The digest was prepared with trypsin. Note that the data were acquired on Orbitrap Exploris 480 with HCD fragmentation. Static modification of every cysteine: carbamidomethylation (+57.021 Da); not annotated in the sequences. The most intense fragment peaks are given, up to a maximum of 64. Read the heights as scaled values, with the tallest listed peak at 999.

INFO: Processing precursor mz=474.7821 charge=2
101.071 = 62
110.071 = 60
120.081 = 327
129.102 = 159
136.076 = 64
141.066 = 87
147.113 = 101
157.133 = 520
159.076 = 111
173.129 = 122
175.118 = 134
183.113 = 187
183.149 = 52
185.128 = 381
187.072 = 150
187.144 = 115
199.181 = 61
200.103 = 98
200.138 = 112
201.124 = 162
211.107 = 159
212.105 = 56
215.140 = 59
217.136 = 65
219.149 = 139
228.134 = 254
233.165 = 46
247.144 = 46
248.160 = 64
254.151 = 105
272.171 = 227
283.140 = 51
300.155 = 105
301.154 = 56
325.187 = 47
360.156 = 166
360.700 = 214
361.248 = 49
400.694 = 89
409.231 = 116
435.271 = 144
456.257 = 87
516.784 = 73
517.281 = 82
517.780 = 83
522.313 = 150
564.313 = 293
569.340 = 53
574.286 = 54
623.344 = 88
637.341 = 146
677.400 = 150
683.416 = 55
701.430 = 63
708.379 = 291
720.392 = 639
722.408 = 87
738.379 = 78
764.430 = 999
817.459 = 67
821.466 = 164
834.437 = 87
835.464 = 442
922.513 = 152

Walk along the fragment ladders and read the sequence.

The uncharged mass of the precursor at m/z 474.7821 (2+) is 947.550 Da.

y ladder from the C-terminus, baseline water + proton = 19.018:
y1 175.118: +156.100 = R
y3 435.271: +260.153 = maybe F + L/I; order not shown
y4 564.313: +129.042 = E
y5 677.400: +113.087 = L/I
y6 764.430: +87.030 = S
y7 835.464: +71.034 = A
Last y ion to whole peptide (MH+): 113.09 = L/I

Combined: LASLE(260.153 Da)R. These steps give only the mass of each gap. Each L may be isoleucine.

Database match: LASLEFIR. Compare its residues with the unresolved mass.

- FI: calculated 260.152, observed 260.153
Its calculated mass is 947.544 Da, and the precursor gives 947.550.

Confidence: probable
Fragment assignments: 120.081 is immonium F, 157.133 is a2, 175.118 is y1, 185.128 is b2, 254.151 is b3-H2O, 409.231 is y7-H2O(2+), 435.271 is y3, 564.313 is y4, 677.400 is y5, 764.430 is y6, 817.459 is y7-H2O, 835.464 is y7
Likely interfering peptide: ADLAQTLADLHPR (3+, m/z 474.26): 187.072 is b2, 272.171 is y2, 300.155 is b3, 522.313 is y4, 637.341 is y5, 708.379 is y6, 821.466 is y7, 922.513 is y8